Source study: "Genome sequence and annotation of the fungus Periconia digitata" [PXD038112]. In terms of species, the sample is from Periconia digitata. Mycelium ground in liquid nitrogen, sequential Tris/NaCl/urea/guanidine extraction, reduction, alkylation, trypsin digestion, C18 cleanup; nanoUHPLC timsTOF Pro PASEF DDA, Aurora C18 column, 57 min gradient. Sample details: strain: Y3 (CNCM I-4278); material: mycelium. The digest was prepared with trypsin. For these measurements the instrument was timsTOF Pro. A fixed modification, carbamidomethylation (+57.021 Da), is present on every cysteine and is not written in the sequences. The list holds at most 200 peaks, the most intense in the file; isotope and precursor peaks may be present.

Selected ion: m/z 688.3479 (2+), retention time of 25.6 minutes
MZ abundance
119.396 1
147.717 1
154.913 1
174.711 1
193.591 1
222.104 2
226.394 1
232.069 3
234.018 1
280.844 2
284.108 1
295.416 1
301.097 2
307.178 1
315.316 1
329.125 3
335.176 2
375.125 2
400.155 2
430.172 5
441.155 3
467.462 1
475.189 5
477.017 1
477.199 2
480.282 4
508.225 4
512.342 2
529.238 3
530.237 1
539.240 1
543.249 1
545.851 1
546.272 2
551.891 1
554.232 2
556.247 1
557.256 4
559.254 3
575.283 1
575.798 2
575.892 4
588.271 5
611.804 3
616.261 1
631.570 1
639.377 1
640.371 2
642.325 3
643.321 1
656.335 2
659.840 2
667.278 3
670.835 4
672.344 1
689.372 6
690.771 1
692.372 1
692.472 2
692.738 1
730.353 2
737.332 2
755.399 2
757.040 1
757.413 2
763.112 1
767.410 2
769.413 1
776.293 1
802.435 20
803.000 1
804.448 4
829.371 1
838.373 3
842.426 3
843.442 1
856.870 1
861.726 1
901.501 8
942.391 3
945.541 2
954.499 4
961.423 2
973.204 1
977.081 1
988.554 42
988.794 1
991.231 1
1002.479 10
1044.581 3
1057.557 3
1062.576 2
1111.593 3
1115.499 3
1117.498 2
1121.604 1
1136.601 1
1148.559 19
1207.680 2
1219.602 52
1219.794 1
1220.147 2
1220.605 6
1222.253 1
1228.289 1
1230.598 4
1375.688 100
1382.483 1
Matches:
#1 GVACSVYEHLLK 0.99
Calculated monoisotopic mass: 1374.6966 Da | Mass error: -11.1 ppm | Explained intensity: 61% | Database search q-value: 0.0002 | Organism: Periconia digitata | Order not shown by the fragments: E8-K12
Fragment ions:
  475.189 b5
  529.238 VYEH internal
  530.237 VYEH internal iso1
  543.249 YEHL internal
  556.247 b6-18
  639.377 y5
  659.840 y11(2+)
  737.332 b7
  802.435 y6
  901.501 y7
  988.554 y8
  1148.559 y9
  1219.602 y10
  1220.605 y10 iso1
  1375.688 precursor